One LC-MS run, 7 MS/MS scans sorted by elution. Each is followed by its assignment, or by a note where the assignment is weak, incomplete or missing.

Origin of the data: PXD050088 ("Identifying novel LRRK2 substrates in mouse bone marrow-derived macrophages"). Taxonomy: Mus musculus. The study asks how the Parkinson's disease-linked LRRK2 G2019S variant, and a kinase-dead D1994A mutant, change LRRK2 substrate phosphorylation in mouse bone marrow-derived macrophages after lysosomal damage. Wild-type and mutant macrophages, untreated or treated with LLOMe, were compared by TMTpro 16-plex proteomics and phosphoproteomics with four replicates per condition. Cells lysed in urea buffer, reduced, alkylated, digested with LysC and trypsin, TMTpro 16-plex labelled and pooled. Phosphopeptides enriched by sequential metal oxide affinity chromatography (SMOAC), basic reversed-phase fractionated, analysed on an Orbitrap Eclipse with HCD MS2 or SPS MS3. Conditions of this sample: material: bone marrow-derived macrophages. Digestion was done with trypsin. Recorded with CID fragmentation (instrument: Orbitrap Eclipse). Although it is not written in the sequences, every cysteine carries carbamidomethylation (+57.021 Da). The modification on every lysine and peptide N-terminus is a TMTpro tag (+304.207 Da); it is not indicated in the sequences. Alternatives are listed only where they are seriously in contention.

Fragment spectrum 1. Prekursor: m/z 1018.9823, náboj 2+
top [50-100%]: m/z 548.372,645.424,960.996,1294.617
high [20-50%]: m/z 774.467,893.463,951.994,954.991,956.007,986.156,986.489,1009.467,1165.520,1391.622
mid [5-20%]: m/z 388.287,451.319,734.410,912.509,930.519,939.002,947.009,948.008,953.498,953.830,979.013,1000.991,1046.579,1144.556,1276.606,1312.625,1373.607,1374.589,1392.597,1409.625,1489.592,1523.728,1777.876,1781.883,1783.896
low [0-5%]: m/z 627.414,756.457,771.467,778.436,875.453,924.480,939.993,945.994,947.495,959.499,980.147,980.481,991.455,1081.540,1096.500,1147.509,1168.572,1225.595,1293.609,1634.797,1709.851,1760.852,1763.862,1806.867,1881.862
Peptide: GRSECDSS[Phospho]PEPK 99%
Peaks accounted for: y1 = 451.32, y2 = 548.37, b4 = 734.41, y4-H2O = 756.46, y4 = 774.47, y6-H3PO4 = 930.52, b6-H2O = 991.46, b6 = 1009.47, b7 = 1096.50, b8-H3PO4 = 1165.52, b10-H3PO4 = 1391.62, b10 = 1489.59

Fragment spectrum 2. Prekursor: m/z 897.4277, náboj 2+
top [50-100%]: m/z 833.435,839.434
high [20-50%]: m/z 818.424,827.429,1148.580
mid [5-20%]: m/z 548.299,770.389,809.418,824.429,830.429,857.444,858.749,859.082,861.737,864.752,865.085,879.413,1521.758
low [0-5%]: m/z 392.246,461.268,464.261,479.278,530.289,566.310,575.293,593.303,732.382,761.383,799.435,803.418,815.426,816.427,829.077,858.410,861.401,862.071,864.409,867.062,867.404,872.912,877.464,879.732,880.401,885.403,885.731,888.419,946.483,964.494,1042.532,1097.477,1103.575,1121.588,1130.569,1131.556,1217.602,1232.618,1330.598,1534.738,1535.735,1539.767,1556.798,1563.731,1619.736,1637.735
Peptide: SSS[Phospho]PSSQREFAAR 95%
Peaks accounted for: b1 = 392.25, b2-H2O = 461.27, y4 = 464.26, b2 = 479.28, b3-H3PO4 = 548.30, y5-H2O = 575.29, y5 = 593.30, b5-H3PO4 = 732.38, b12-H3PO4++ = 761.38, y7 = 877.46, p-H2O++ = 888.42, y8-H2O = 946.48, y8 = 964.49, b8-H3PO4 = 1103.58, y10-H2O = 1130.57, y10-NH3 = 1131.56, y10 = 1148.58, y11-H3PO4 = 1217.60, b9-H3PO4 = 1232.62, b9 = 1330.60, b12-H3PO4 = 1521.76, b12 = 1619.74

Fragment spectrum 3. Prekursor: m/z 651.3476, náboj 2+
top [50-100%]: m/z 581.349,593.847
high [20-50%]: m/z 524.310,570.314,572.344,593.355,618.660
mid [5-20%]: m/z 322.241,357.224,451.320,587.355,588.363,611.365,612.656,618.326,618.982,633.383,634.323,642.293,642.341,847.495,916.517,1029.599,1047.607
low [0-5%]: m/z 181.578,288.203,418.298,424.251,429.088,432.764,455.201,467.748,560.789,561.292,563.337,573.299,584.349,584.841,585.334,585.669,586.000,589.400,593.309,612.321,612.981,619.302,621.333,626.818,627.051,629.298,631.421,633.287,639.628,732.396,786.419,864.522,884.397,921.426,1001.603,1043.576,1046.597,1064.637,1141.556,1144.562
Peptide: LGRSES[Phospho]LR 90%
Peaks accounted for: y2 = 288.20, y3-H3PO4 = 357.22, b1 = 418.30, b5++ = 424.25, y3 = 455.20, y5-H3PO4 = 573.30, b3 = 631.42, p-H2O++ = 642.34, y7-H3PO4 = 786.42, b5 = 847.50, y7 = 884.40, b6-H3PO4 = 916.52, b7-H3PO4 = 1029.60

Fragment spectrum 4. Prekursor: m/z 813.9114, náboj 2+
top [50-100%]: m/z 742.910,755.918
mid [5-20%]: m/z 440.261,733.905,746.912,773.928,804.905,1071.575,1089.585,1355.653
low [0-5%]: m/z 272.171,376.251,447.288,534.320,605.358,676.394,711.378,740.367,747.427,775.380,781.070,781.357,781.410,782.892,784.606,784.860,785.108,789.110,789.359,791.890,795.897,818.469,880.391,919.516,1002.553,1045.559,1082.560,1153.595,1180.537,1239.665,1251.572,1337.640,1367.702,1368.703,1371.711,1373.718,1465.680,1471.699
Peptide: AASAAAATTS[Phospho]PAPR 90% or AASAAAATT[Phospho]SPAPR 5%
Too few site-determining ions to place the modification firmly.
Peaks accounted for (first sequence): y2 = 272.17, b1 = 376.25, y4 = 440.26, b2 = 447.29, b3 = 534.32, b4 = 605.36, b5 = 676.39, y7-H3PO4 = 711.38, b6 = 747.43, p-H2O++ = 804.91, b7 = 818.47, y8 = 880.39, b8 = 919.52, b9-H2O = 1002.55, y12-H3PO4 = 1082.56, b10-H3PO4 = 1089.59, y13-H3PO4 = 1153.60, y12 = 1180.54, y13 = 1251.57, b12-H2O = 1337.64, b12 = 1355.65

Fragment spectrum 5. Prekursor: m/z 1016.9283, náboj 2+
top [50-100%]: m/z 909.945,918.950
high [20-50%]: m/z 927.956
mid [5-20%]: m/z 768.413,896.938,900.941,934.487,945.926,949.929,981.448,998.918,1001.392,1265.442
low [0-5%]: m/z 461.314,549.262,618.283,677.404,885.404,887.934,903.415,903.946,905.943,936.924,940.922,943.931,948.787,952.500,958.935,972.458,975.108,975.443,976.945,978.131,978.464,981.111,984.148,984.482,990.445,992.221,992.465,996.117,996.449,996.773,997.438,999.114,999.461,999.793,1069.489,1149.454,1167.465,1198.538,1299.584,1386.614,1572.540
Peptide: RFCPS[Phospho]PS[Phospho]TSSEGTR 50% or RFCPS[Phospho]PSTS[Phospho]SEGTR 30% or RFCPS[Phospho]PST[Phospho]SSEGTR 10%
Too few site-determining ions to place the modification firmly.
Peaks accounted for (first sequence): b1 = 461.31, y5 = 549.26, y6-H2O = 618.28, b3 = 768.41, y9-H3PO4 = 903.42, b5-H3PO4 = 934.49, y9 = 1001.39, y11-H3PO4 = 1167.47, b7-H3PO4 = 1198.54, y11 = 1265.44, b8-H3PO4 = 1299.58, b9-H3PO4 = 1386.61, y13 = 1572.54

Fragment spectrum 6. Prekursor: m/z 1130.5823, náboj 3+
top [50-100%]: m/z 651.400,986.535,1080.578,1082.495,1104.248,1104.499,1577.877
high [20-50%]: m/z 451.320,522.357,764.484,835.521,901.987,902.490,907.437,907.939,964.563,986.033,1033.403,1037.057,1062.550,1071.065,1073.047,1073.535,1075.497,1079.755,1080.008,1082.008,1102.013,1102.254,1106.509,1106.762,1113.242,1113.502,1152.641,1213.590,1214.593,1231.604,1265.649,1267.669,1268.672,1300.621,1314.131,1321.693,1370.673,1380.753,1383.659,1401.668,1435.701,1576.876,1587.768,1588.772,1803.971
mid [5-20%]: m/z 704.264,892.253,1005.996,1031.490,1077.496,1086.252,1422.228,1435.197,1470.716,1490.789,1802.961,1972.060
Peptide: RSS[Phospho]TSQTVSTPAPEPVIDSTEAIEAK 25% or RS[Phospho]STSQTVSTPAPEPVIDSTEAIEAK 25% or RSSTS[Phospho]QTVSTPAPEPVIDSTEAIEAK 20% or RSST[Phospho]SQTVSTPAPEPVIDSTEAIEAK 10%
Too few site-determining ions to place the modification firmly.
Peaks accounted for (first sequence): y1 = 451.32, y2 = 522.36, y3 = 651.40, y4 = 764.48, y5 = 835.52, y14++ = 901.99, y14++ isotope = 902.49, b14++ = 907.44, b14++ isotope = 907.94, y6 = 964.56, y16++ = 986.03, b6 = 1031.49, y18-H2O++ = 1071.07, y8 = 1152.64, b20++ = 1213.59, b8 = 1231.60, y9 = 1267.67, y9 isotope = 1268.67, b9-H2O = 1300.62, b10-H3PO4 = 1321.69, y10 = 1380.75, b10-H2O = 1401.67, y12 = 1576.88, y12 isotope = 1577.88, b12 = 1587.77, b12 isotope = 1588.77, y14 = 1802.96

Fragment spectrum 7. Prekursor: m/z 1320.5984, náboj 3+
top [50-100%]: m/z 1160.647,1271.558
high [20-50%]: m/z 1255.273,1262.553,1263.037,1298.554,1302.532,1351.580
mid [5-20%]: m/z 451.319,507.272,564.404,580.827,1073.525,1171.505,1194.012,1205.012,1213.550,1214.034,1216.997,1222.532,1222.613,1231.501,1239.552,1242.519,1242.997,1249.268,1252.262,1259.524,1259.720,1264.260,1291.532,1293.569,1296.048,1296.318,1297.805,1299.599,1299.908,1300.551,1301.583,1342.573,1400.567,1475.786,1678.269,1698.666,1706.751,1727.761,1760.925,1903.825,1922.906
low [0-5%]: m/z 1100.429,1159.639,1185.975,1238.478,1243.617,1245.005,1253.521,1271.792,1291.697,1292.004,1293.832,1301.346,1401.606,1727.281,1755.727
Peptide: SDSRAS[Phospho]NS[Phospho]PEQSSCLEGLDSEVPGPTEDLK 25% or SDS[Phospho]RASNS[Phospho]PEQSSCLEGLDSEVPGPTEDLK 20% or SDSRASNS[Phospho]PEQSS[Phospho]CLEGLDSEVPGPTEDLK 10% or SDSRASNS[Phospho]PEQS[Phospho]SCLEGLDSEVPGPTEDLK 10%
Too few site-determining ions to place the modification firmly.
Peaks accounted for (first sequence): y1 = 451.32, b2 = 507.27, y2 = 564.40, y8++ = 580.83, y17-NH3++ = 1073.53, b16++ = 1100.43, y8 = 1160.65, b8-H3PO4 = 1171.51, b19-H3PO4++ = 1194.01, b19++ = 1243.00, y9 = 1259.72, b22-H3PO4++ = 1351.58, b22++ = 1400.57, y11 = 1475.79, y28-H3PO4++ = 1678.27, y14 = 1760.93